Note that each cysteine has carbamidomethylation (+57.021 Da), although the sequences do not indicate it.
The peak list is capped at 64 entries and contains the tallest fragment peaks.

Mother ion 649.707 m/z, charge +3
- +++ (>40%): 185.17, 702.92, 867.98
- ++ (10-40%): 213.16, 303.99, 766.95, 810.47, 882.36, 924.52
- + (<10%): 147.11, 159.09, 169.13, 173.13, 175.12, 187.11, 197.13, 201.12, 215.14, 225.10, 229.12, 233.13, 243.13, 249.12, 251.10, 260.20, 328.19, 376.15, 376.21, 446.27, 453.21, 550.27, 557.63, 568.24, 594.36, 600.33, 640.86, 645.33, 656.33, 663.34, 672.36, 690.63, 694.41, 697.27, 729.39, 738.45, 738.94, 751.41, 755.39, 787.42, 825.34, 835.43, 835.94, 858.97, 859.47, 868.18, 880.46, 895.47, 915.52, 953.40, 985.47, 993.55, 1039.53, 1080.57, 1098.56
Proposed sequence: VLDSGAPIRIPVGPETLGR
Confidence: 99%
Mods: none
Share of listed intensity explained: 63%
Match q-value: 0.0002
From protein: ATP synthase F(1) complex catalytic subunit beta, mitochondrial (ATP5F1B, P00829)
Location: 125-143
Organism: Bos taurus
Annotated peaks:
  175.12 y1
  446.27 y4
  672.36 y6
  729.39 y7
  702.92 y13^2
  766.95 y15^2
  810.47 y16^2
  867.98 y17^2
  924.52 y18^2
  213.16 b2
  328.19 b3
  694.41 y13-NH3^2
  858.97 y17-H2O^2
  859.47 y17-NH3^2
  915.52 y18-H2O^2
  185.17 a2
  169.13 internal PV-CO
  197.13 internal PV
  201.12 internal LD-CO
  215.14 internal TL
  229.12 internal LD

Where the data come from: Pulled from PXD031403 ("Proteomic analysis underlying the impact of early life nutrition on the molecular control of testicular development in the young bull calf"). The sample is from Bos taurus. Proteins were cut into peptides with trypsin. The instrument in this experiment was Q Exactive; ions were fragmented by HCD.